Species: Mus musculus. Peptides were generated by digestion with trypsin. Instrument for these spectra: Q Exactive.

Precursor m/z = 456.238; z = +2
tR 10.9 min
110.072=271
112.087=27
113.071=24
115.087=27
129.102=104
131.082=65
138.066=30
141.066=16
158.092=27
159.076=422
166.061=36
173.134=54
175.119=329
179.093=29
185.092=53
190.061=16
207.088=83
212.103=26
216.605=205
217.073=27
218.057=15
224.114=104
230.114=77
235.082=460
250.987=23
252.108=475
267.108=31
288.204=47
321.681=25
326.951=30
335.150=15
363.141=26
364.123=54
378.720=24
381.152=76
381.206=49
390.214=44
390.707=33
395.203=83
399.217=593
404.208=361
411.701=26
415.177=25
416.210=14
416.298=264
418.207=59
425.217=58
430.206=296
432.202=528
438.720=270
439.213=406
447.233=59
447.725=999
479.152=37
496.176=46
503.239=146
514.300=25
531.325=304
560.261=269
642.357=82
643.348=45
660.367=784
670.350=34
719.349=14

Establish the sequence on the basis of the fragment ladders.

Given a precursor m/z of 456.238 and a charge of 2+, the neutral mass equals 910.461 Da.

y ions read from the C-terminal end; the starting point is water plus a proton (19.018):
y1 175.119: +156.101 = R
y2 288.204: +113.085 = L/I
y3 416.298: +128.094 = K
y4 531.325: +115.027 = D
y5 660.367: +129.042 = E
Step from the final y ion to the whole peptide (MH+): 251.10 = tentatively H + N, order unknown

The b-ion series, read from the N-terminus, with a start of 1.007 (one proton):
b2 252.108: +251.101 = tentatively H + N, order unknown
b3 381.152: +129.044 = E
b4 496.176: +115.024 = D
From the end of the b ladder to the whole peptide (MH+, less water): 397.28 = a gap, left open

From these steps alone: <251.101>EDKLR. L stands for leucine or isoleucine, which have the same mass.

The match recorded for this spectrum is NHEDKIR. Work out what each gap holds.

251.101: NH, 251.102 by calculation
Peptide mass: 910.462 Da (calculated).

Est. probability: 99%
Identified fragments:
- imm. H, 110.072
- imm. R-NH3, 112.087
- y(1)-NH3, 158.092
- y(1), 175.119
- a(2), 224.114
- b(2)-NH3, 235.082
- b(2), 252.108
- HE internal, 267.108
- y(2), 288.204
- y(5)-H2O++, 321.681
- b(3)-H2O, 363.141
- b(3)-NH3, 364.123
- b(3), 381.152
- y(6)-H2O++, 390.214
- y(6)-NH3++, 390.707
- y(6)++, 399.217
- y(3), 416.298
- parent-H2O++, 447.233
- parent-NH3++, 447.725
- b(4)-NH3, 479.152
- b(4), 496.176
- y(4)-NH3, 514.300
- y(4), 531.325
- y(5)-H2O, 642.357
- y(5), 660.367
- b(6)-H2O, 719.349